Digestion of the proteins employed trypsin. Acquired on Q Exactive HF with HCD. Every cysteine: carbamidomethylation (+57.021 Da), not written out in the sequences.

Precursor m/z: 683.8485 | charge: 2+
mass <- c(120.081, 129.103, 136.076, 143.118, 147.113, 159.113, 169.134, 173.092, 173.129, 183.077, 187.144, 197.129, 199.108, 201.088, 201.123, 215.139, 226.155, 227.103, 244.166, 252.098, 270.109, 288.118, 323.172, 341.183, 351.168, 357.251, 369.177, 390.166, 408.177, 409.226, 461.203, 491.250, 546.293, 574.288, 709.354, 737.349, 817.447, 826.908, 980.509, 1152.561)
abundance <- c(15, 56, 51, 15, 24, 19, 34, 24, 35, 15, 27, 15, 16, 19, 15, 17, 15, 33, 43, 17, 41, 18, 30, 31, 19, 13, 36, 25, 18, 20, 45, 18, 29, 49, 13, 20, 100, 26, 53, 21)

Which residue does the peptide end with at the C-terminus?
That is lysine (K).

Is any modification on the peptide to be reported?
Negative.

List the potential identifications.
{"EASVYPEYALPK": 0.99}

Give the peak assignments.
147.113 y1; 244.166 y2; 357.251 y3; 817.447 y7; 409.226 y7++; 980.509 y8; 201.088 b2; 288.118 b3; 129.103 y1-H2O; 226.155 y2-H2O; 183.077 b2-H2O; 270.109 b3-H2O; 369.177 b4-H2O; 173.092 a2; 199.108 internal-PE-CO; 227.103 internal-PE; 390.166 internal-YPE; 461.203 internal-PEYA; 574.288 internal-PEYAL; 136.076 immonium Y

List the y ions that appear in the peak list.
y1, y2, y3, y7 and y8.

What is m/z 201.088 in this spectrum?
The identity of the m/z 201.088 peak is b2: the first 2 residues (EA), charge 1+.

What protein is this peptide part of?
Small ribosomal subunit protein eS26A (RPS26A, P39938), residues 55 to 66 (shared; other genes: 1).